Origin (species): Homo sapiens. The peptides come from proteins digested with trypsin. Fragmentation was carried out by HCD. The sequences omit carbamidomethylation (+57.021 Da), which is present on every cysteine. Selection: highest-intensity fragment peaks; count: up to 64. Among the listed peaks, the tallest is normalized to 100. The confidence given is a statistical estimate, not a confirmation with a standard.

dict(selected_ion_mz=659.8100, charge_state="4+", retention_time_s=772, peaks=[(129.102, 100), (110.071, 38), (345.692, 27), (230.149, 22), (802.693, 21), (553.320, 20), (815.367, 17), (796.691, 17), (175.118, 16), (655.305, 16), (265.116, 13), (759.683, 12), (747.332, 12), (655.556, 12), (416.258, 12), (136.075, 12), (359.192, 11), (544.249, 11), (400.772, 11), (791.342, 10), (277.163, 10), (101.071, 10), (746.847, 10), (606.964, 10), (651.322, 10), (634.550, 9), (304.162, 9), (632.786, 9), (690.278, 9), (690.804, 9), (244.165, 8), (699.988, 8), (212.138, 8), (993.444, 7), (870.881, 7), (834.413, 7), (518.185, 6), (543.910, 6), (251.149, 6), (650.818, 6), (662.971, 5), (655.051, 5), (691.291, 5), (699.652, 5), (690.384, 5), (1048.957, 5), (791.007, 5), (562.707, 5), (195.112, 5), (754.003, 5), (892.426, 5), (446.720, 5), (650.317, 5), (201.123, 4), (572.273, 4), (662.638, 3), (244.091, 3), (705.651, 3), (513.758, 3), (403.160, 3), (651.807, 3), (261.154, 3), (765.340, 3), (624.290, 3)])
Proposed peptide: TKEYQDLQHLDNEESDHHQLR as its M+1 isotope
P(correct): 90%
Alternative assignments: -
Modifications: none
Calculated monoisotopic mass: 2634.2059 Da
Explained intensity: 58%
Bonds covered: 12 of 20
Source protein: Asialoglycoprotein receptor 1 (ASGR1, P07306)
Protein positions: 2-22
Protein's organism: Homo sapiens
Measured neutral mass: 2635.211 Da (M+1 peak)
Order not fixed by the main ion series: T1-K2, Y4-Q5, L7-Q8, L10-D11, N12-E14, S15-D16, Q19-L20
Interpreted peaks:
175.118  y1+
416.258  y3+
553.320  y4+
277.163  y4++
690.384  y5+
345.692  y5++
892.426  y7+
446.720  y7++
632.786  y10++
746.847  y12++
815.367  y13++
543.910  y13+++
624.290  y15+++
993.444  y16++
662.638  y16+++
759.683  y18+++
802.693  y19+++
230.149  b2+
359.192  b3+
650.317  b5+
765.340  b6+
572.273  b9++
870.881  y14-NH3++
1048.957  y17-NH3++
212.138  b2-H2O+
747.332  b6-H2O+
655.051  prec-H2O++++
655.305  prec-NH3++++
244.091  QD internal
251.149  HL internal
101.071  Q immonium
110.071  H immonium
136.075  Y immonium
544.249  y13+++ 13C
651.322  b5+ 13C
655.556  prec-NH3++++ 13C
662.971  y16+++ 13C